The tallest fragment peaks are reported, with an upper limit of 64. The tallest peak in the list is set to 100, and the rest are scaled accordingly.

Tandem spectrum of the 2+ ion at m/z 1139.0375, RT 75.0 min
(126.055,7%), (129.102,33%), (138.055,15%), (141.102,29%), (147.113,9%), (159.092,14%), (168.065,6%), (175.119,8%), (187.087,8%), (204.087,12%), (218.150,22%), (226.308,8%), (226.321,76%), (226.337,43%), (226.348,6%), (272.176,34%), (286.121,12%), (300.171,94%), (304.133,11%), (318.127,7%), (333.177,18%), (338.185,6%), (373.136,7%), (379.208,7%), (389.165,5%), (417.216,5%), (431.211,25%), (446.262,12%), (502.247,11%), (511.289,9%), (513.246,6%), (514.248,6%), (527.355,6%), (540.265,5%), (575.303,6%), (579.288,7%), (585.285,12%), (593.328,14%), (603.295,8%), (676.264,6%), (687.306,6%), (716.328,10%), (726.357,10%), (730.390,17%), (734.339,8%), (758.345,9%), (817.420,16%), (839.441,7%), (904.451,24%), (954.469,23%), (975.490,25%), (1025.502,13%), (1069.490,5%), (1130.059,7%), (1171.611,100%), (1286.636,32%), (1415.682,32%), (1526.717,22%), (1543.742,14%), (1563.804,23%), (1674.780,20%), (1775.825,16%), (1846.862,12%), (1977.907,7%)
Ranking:
1) LWMATMQEDPVASSHFIDAK [confident, 99%]
PTMs: none; Explained intensity: 66%; Bonds covered: 17 of 19; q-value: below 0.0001; Protein match: Glutathione S-transferase omega-1 (Gsto1, Q9Z339)
Peaks accounted for:
- y11, 1171.61
- b2, 300.17
- a2, 272.18
- y1-H2O, 129.10
- y13, 1415.68
- y12, 1286.64
- y9, 975.49
- b3, 431.21
- y8, 904.45
- y14-NH3, 1526.72
- y2, 218.15
- y15, 1674.78
- y3, 333.18
- y6, 730.39
- y7, 817.42
- y16, 1775.83
- y14, 1543.74
- imm(W), 159.09
- y5, 593.33
- b5-H2O, 585.29
- int MAT-H2O, 286.12
- y4, 446.26
- y17, 1846.86
- int MAT, 304.13
- b4, 502.25
- b6-H2O, 716.33
- y1, 147.11
- b5, 603.30
- b6, 734.34
- int PVASSH, 579.29
- int QED, 373.14
- y18, 1977.91
- int WM, 318.13
- a5, 575.30
- int HFID, 513.25
- int WMA, 389.17

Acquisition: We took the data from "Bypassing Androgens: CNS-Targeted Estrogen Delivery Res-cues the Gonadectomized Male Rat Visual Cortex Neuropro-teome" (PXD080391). Taxon: Rattus norvegicus. Sample details: strain: Brown Norway; material: visual cortex. Peptides were produced with trypsin as the protease. Source instrument: Orbitrap Exploris 480.